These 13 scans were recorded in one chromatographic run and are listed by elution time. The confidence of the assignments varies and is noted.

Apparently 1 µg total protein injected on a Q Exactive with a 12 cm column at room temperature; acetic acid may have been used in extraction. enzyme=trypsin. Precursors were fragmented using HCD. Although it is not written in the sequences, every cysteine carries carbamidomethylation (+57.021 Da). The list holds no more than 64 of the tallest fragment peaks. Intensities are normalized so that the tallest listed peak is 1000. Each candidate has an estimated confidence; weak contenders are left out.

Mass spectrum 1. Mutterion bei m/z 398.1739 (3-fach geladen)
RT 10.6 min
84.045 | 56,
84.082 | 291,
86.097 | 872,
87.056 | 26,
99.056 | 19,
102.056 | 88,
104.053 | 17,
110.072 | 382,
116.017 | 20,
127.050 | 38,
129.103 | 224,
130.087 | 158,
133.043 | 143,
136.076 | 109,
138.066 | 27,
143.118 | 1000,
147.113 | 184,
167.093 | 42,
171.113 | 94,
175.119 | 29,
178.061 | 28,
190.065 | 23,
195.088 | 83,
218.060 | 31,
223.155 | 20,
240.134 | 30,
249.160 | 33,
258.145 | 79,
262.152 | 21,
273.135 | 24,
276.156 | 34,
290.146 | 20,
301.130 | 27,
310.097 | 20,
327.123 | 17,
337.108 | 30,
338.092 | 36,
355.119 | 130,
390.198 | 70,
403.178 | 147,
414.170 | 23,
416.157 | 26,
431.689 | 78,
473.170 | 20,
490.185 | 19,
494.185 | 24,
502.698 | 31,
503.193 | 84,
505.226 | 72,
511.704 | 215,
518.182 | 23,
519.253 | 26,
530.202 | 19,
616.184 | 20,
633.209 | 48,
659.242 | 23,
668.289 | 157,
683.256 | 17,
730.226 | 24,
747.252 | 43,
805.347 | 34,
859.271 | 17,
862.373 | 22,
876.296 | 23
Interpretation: GLCGHYDNEK
Reliability: 0.99
Lower-ranked matches: n/a
Intensity explained: 87% | Bonds covered: 8 of 9 | Neutral mass: 1191.500 Da
Assigned peaks: 84.045 is imm E-H2O; 84.082 is imm K-NH3; 86.097 is imm L/I; 87.056 is imm N; 102.056 is imm E; 110.072 is imm H; 129.103 is y1-H2O; 130.087 is y1-NH3; 133.043 is imm C(cam); 136.076 is imm Y; 143.118 is a2; 147.113 is y1; 167.093 is GH-CO internal; 171.113 is b2; 190.065 is CG-CO internal; 195.088 is GH internal; 218.060 is CG internal; 258.145 is y2-H2O; 273.135 is HY-CO internal; 276.156 is y2; 301.130 is HY internal; 355.119 is CGH internal; 390.198 is y3; 403.178 is y6++; 416.157 is HYD internal; 431.689 is y7++; 502.698 is y8-H2O++; 503.193 is y8-NH3++; 505.226 is y4; 511.704 is y8++; 518.182 is CGHY internal; 530.202 is HYDN internal; 668.289 is y5; 805.347 is y6; 862.373 is y7

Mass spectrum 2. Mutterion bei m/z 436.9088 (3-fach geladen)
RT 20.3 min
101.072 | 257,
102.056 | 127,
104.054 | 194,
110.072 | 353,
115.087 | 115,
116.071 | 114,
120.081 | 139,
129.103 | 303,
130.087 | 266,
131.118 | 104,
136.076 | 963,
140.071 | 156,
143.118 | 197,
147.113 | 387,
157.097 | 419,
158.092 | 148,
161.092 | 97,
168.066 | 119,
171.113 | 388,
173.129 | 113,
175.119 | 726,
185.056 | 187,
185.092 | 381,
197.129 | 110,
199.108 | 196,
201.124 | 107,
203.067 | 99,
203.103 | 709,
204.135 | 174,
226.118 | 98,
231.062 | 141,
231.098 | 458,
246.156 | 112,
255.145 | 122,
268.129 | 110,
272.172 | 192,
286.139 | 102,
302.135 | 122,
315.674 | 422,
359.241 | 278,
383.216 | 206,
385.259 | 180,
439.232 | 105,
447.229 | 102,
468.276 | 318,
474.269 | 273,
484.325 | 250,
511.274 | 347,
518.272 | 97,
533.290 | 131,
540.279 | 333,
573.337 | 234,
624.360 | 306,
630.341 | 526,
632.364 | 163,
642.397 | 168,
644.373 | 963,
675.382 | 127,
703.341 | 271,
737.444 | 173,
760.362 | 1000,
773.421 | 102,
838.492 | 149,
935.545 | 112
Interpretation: SPTSPTLLQHAR as its M+1 isotope
Reliability: 0.99
Lower-ranked matches: n/a
Intensity explained: 26% | Bonds covered: 10 of 11 | Neutral mass: 1307.705 Da (M+1 peak)
Assigned peaks: 101.072 is imm Q; 110.072 is imm H; 157.097 is a2; 158.092 is y1-NH3; 175.119 is y1; 185.092 is b2; 246.156 is y2; 268.129 is b3-H2O; 286.139 is b3; 383.216 is y3; 468.276 is y8++; 511.274 is y4; 624.360 is y5; 737.444 is y6; 838.492 is y7; 935.545 is y8

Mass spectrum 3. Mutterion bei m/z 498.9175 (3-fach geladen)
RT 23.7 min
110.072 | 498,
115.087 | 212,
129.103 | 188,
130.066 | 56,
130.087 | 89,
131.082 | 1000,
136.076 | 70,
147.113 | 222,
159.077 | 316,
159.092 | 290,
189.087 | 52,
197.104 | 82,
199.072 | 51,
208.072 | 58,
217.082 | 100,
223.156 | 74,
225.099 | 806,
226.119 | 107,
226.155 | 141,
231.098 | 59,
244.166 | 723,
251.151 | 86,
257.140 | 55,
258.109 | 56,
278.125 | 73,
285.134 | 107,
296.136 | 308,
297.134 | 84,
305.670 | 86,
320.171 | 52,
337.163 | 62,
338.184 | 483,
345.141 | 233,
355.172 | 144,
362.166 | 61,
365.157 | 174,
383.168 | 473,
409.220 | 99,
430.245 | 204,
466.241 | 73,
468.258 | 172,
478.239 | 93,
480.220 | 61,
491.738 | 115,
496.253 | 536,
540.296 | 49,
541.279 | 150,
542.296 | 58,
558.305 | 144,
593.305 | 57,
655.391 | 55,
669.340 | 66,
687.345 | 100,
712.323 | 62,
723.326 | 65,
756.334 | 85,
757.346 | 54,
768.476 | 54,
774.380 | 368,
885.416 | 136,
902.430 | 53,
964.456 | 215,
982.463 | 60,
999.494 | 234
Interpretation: SASHIPQSEQWPK
Reliability: 0.98
Lower-ranked matches: n/a
Intensity explained: 86% | Bonds covered: 10 of 12 | Neutral mass: 1493.731 Da
Assigned peaks: 110.072 is imm H; 129.103 is y1-H2O; 130.087 is y1-NH3; 131.082 is a2; 147.113 is y1; 159.077 is b2; 159.092 is imm W; 189.087 is SE-CO internal; 197.104 is SH-CO internal; 199.072 is SE-H2O internal; 217.082 is SE internal; 223.156 is HI-CO internal; 225.099 is SH internal; 226.119 is PQ internal; 226.155 is y2-H2O; 244.166 is y2; 251.151 is HI internal; 258.109 is EQ internal; 278.125 is ASH-H2O internal; 296.136 is ASH internal; 320.171 is SHI-H2O internal; 338.184 is SHI internal; 345.141 is QSE internal; 355.172 is a4; 365.157 is b4-H2O; 383.168 is b4; 409.220 is ASHI internal; 430.245 is y3; 468.258 is a5; 478.239 is b5-H2O; 491.738 is y8-NH3++; 496.253 is b5; 540.296 is y4-H2O; 541.279 is y4-NH3; 558.305 is y4; 593.305 is b6; 669.340 is y5-H2O; 687.345 is y5; 756.334 is PQSEQW internal; 757.346 is y6-NH3; 774.380 is y6; 885.416 is y7-NH3; 902.430 is y7; 982.463 is y8-NH3; 999.494 is y8

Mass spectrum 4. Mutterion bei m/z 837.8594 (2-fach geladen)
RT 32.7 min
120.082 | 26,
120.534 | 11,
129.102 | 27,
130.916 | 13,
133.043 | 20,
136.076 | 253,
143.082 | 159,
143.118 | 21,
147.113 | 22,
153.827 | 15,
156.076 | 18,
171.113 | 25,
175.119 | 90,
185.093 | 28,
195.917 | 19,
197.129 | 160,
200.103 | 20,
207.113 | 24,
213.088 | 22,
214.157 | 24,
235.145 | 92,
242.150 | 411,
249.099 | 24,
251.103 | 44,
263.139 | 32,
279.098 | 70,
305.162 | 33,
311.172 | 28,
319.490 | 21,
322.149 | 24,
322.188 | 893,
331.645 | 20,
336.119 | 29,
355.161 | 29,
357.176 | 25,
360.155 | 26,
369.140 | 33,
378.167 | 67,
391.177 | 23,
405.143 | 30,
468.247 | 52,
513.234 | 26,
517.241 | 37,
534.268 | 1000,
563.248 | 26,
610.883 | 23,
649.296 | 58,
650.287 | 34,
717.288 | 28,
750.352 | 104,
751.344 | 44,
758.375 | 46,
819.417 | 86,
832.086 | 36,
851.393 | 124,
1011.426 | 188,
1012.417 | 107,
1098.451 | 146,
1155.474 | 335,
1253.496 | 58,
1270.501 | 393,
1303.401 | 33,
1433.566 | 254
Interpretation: AAVYDGSCTTDPDFR
Reliability: 0.99
Lower-ranked matches: n/a
Intensity explained: 80% | Bonds covered: 11 of 14 | Neutral mass: 1673.704 Da
Assigned peaks: 120.082 is imm F; 133.043 is imm C(cam); 136.076 is imm Y; 143.082 is b2; 143.118 is AV-CO internal; 171.113 is AV internal; 175.119 is y1; 185.093 is DP-CO internal; 213.088 is DP internal; 214.157 is a3; 235.145 is VY-CO internal; 242.150 is b3; 251.103 is YD-CO internal; 263.139 is VY internal; 279.098 is YD internal; 305.162 is y2-NH3; 322.188 is y2; 336.119 is YDG internal; 360.155 is PDF internal; 378.167 is VYD internal; 517.241 is y4-NH3; 534.268 is y4; 649.296 is y5; 717.288 is y12++; 851.393 is y7; 1011.426 is y8; 1098.451 is y9; 1155.474 is y10; 1270.501 is y11; 1433.566 is y12

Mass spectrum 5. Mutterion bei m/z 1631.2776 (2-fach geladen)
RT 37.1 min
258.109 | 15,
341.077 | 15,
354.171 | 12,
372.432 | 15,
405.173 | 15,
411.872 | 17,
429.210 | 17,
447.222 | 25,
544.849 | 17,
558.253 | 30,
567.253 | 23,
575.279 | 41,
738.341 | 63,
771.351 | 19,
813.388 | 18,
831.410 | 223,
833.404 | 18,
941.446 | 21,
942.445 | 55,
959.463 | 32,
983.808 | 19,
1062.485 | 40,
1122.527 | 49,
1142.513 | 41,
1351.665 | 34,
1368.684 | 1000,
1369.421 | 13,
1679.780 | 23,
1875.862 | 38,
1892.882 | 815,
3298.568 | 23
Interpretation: MAQAAGPAGGGEPRTEAVGGEGPREPGAAGGAAGGSR
Reliability: 0.35
Lower-ranked matches: n/a
Neutral mass: 3260.541 Da
Assigned peaks: 558.253 is y7-NH3; 575.279 is y7; 813.388 is y11-H2O; 831.410 is y11; 1892.882 is y22-NH3

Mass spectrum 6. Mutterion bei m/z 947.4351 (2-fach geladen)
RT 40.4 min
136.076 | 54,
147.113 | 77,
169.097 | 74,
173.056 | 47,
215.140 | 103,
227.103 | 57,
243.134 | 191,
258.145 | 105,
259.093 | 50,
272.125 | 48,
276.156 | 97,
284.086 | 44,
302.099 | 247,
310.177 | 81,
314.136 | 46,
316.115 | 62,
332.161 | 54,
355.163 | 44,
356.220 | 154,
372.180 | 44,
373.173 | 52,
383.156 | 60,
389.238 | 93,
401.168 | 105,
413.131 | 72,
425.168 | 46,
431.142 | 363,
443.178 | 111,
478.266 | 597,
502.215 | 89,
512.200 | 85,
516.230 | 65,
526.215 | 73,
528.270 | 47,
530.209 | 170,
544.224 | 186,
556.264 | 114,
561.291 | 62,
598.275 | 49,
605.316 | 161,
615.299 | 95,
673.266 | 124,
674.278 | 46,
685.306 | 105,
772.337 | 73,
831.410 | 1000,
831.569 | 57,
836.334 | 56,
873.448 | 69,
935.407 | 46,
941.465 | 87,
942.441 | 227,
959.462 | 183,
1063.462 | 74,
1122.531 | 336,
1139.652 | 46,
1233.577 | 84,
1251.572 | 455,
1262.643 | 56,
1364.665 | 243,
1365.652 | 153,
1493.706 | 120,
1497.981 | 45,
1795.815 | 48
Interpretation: VN(deam)GEEIEYQPESEIEK
Reliability: 0.98
Lower-ranked matches: n/a
Intensity explained: 71% | Bonds covered: 11 of 15 | Neutral mass: 1892.856 Da
Assigned peaks: 136.076 is imm Y; 147.113 is y1; 173.056 is N(deam)G internal; 215.140 is EI-CO internal; 227.103 is PE internal; 243.134 is EI internal; 258.145 is y2-H2O; 259.093 is EE internal; 272.125 is b3; 276.156 is y2; 284.086 is N(deam)GE-H2O internal; 302.099 is N(deam)GE internal; 314.136 is PES internal; 316.115 is GEE internal; 355.163 is QPE internal; 372.180 is EEI internal; 373.173 is a4; 383.156 is b4-H2O; 389.238 is y3; 401.168 is b4; 431.142 is N(deam)GEE internal; 443.178 is PESE internal; 502.215 is a5; 512.200 is b5-H2O; 530.209 is b5; 556.264 is PESEI internal; 605.316 is y5; 685.306 is PESEIE internal; 772.337 is b7; 831.410 is y7; 935.407 is b8; 941.465 is y8-H2O; 942.441 is y8-NH3; 959.462 is y8; 1063.462 is b9; 1122.531 is y9; 1233.577 is y10-H2O; 1251.572 is y10; 1364.665 is y11; 1493.706 is y12

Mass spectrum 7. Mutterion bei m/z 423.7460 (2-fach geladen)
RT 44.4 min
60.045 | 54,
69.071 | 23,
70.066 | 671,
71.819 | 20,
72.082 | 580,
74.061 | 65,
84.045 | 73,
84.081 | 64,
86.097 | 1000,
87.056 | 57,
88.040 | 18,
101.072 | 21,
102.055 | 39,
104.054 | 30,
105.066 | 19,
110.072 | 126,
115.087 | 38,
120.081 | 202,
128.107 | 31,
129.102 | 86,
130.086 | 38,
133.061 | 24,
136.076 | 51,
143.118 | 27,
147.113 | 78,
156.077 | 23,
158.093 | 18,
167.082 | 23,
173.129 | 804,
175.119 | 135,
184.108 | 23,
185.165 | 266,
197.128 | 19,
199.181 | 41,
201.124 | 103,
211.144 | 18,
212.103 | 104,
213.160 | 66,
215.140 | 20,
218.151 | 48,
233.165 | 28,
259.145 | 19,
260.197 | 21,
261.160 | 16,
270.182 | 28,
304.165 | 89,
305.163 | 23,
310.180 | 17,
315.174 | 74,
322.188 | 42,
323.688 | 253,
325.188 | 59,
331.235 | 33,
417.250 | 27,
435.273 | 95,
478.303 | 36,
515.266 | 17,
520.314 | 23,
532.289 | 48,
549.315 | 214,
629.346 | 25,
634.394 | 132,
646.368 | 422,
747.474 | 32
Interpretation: SIPNLFR
Reliability: 0.98
Lower-ranked matches: n/a
Intensity explained: 65% | Bonds covered: 5 of 6 | Neutral mass: 845.477 Da
Assigned peaks: 60.045 is a1; 70.066 is imm P; 86.097 is imm L/I; 87.056 is imm N; 120.081 is imm F; 158.093 is y1-NH3; 173.129 is a2; 175.119 is y1; 184.108 is PN-CO internal; 201.124 is b2; 211.144 is IP internal; 212.103 is PN internal; 233.165 is LF-CO internal; 261.160 is LF internal; 270.182 is a3; 305.163 is y2-NH3; 315.174 is y5-NH3++; 322.188 is y2; 323.688 is y5++; 325.188 is IPN internal; 435.273 is y3; 532.289 is y4-NH3; 549.315 is y4; 629.346 is y5-NH3; 646.368 is y5

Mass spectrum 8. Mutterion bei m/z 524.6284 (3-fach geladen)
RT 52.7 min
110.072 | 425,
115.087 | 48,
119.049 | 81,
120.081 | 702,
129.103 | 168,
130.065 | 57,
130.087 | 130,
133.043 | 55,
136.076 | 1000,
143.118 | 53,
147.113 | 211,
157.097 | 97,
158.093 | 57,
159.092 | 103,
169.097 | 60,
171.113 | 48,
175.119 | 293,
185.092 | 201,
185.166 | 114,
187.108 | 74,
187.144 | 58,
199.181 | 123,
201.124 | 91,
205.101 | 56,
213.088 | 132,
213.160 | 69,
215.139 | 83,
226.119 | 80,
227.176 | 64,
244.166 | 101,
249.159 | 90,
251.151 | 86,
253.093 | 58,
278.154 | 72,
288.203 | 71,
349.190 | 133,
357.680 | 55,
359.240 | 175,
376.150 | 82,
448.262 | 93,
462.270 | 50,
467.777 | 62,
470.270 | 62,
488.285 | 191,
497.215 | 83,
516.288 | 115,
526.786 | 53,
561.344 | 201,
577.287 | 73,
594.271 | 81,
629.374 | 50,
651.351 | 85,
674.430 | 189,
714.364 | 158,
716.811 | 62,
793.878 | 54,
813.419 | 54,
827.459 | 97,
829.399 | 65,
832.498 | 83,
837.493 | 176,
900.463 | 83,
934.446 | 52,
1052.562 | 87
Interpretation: VDHLVIEHINVQR
Reliability: 0.55
Lower-ranked matches: n/a
Neutral mass: 1570.863 Da
Assigned peaks: 110.072 is imm H; 158.093 is y1-NH3; 175.119 is y1; 187.108 is a2; 516.288 is y4; 629.374 is y5

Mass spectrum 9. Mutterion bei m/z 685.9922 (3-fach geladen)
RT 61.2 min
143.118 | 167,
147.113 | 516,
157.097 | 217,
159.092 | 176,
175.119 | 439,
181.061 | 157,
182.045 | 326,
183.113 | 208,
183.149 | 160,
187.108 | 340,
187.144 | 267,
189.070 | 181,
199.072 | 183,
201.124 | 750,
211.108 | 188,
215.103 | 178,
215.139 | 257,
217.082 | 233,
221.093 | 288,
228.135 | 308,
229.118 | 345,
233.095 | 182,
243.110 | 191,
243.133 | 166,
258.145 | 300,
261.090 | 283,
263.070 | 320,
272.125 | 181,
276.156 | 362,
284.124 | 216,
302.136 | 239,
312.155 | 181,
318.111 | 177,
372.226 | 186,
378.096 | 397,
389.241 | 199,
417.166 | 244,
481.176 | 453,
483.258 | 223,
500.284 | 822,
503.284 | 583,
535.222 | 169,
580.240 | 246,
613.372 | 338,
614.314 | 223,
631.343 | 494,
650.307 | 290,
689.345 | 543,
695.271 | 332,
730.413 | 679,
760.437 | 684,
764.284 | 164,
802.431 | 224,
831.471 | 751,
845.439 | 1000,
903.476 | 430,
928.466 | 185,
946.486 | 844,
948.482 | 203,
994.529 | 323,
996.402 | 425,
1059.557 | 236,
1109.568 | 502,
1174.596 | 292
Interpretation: YGMEVDSVDLTDVQNLEK as its M+1 isotope
Reliability: 0.99
Lower-ranked matches: n/a
Intensity explained: 38% | Bonds covered: 14 of 17 | Neutral mass: 2054.955 Da (M+1 peak)
Assigned peaks: 147.113 is y1; 221.093 is b2; 258.145 is y2-H2O; 276.156 is y2; 284.124 is VDS-H2O internal; 302.136 is VDS internal; 318.111 is GME internal; 389.241 is y3; 417.166 is DSVD internal; 481.176 is b4; 503.284 is y4; 580.240 is b5; 614.314 is y5-NH3; 631.343 is y5; 695.271 is b6; 730.413 is y6; 845.439 is y7; 946.486 is y8; 996.402 is b9; 1174.596 is y10

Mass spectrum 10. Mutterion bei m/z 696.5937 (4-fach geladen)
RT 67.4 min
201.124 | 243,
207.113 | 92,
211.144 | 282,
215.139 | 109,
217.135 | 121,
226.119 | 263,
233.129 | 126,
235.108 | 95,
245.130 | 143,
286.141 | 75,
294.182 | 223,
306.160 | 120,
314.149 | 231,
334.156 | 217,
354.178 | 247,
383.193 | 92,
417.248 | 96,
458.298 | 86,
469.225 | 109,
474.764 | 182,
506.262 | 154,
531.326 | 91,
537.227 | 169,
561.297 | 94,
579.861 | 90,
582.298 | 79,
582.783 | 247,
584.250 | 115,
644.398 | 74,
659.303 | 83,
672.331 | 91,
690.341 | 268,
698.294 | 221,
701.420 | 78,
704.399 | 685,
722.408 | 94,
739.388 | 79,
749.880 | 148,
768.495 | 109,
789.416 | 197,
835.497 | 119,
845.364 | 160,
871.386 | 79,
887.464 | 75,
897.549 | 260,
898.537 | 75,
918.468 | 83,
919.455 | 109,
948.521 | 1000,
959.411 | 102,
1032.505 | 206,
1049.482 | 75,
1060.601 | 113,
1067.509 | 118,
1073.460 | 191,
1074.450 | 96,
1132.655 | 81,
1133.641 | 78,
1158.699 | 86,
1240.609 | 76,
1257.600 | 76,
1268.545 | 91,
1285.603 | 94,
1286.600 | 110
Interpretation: HSMLN(deam)NFNNIVPQQLNEVENTAQK
Reliability: 0.85
Lower-ranked matches: HSMLNN(deam)FNNIVPQQLNEVENTAQK, probability 0.10
Intensity explained: 27% | Bonds covered: 12 of 23 | Neutral mass: 2782.346 Da
Assigned peaks under the best match: 354.178 is PQQ internal; 469.225 is b4; 537.227 is b9++; 561.297 is y5; 584.250 is b5; 672.331 is y6-H2O; 690.341 is y6; 698.294 is b6; 749.880 is y13++; 789.416 is y7; 845.364 is b7; 918.468 is y8; 959.411 is b8; 1032.505 is y9; 1073.460 is b9; 1257.600 is a11; 1285.603 is b11; 1286.600 is b11 isotope

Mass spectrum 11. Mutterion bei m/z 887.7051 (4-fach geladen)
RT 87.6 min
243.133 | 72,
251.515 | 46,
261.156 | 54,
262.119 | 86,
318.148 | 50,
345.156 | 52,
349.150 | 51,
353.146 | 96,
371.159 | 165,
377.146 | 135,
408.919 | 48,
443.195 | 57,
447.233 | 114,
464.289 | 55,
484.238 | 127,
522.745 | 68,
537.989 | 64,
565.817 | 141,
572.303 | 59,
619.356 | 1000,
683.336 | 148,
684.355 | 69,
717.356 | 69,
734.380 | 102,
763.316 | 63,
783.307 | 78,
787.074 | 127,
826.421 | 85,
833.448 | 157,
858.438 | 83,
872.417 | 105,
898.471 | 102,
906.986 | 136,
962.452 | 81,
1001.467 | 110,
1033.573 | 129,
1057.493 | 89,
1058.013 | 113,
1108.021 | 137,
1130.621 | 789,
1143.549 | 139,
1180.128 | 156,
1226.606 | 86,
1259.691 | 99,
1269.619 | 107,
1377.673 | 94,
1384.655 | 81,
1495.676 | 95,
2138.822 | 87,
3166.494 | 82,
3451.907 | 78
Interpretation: TNSEETTPIAVTWGVFPGSEIAQPTVVDPLSFR as its M+2 isotope
Reliability: 0.90
Lower-ranked matches: n/a
Intensity explained: 53% | Bonds covered: 9 of 32 | Neutral mass: 3546.791 Da (M+2 peak)
Assigned peaks: 243.133 is EI internal; 345.156 is TWG internal; 371.159 is PGSE internal; 484.238 is PGSEI internal; 565.817 is y10++; 619.356 is y5; 717.356 is y6-NH3; 734.380 is y6; 763.316 is b7; 833.448 is y7; 858.438 is y16++; 898.471 is y17-NH3++; 906.986 is y17++; 1033.573 is y9; 1130.621 is y10; 1143.549 is b11; 1226.606 is b12-H2O

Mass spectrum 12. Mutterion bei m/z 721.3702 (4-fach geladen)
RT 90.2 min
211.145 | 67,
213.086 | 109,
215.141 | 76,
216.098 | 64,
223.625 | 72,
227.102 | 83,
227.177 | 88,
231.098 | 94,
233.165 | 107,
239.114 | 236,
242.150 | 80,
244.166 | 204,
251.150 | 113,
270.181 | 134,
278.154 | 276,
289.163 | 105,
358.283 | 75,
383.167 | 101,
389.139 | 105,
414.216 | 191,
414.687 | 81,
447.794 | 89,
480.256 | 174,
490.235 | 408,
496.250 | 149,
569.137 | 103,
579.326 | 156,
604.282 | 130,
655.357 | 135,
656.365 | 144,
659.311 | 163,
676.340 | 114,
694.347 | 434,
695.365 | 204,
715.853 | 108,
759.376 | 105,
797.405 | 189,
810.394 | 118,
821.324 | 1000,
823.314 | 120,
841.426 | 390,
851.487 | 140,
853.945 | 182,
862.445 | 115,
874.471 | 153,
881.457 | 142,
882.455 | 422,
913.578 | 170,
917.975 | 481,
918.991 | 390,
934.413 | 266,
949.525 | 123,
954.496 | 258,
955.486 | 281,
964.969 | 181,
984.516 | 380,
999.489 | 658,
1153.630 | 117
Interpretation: HTIQVDFLPYLHELGALIGCNPDMK as its M+1 isotope
Reliability: 0.99
Lower-ranked matches: n/a
Intensity explained: 53% | Bonds covered: 15 of 24 | Neutral mass: 2881.452 Da (M+1 peak)
Assigned peaks: 211.145 is LP internal; 213.086 is PD internal; 215.141 is TI internal; 227.177 is LI internal; 239.114 is b2; 242.150 is IQ internal; 251.150 is LH internal; 278.154 is y2; 414.216 is YLH internal; 480.256 is b4; 490.235 is y4; 579.326 is b5; 604.282 is y5; 655.357 is b11-H2O++; 676.340 is b6-H2O; 694.347 is b6; 797.405 is b13++; 821.324 is y7; 841.426 is b7; 853.945 is b14++; 882.455 is b15++; 917.975 is b16++; 934.413 is y8; 954.496 is b8

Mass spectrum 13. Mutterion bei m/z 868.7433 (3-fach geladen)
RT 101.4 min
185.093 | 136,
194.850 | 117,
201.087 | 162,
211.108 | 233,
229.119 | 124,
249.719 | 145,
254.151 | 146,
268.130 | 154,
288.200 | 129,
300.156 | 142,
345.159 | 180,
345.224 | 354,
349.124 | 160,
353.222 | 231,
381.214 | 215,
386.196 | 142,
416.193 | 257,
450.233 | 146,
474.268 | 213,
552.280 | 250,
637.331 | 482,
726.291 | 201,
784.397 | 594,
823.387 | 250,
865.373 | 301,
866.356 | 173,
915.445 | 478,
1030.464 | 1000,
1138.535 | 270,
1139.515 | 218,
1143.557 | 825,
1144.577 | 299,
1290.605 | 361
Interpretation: LN(-nh3)GLNGSNETETTFIDMFYEGLR
Reliability: 0.40
Lower-ranked matches: n/a
Neutral mass: 2603.208 Da
Assigned peaks: 211.108 is b2; 229.119 is ID internal; 268.130 is b3; 288.200 is y2; 300.156 is EGL internal; 345.224 is y3; 353.222 is a4; 381.214 is b4; 474.268 is y4; 552.280 is b6; 637.331 is y5; 784.397 is y6; 865.373 is b9-NH3; 915.445 is y7; 1030.464 is y8; 1143.557 is y9; 1290.605 is y10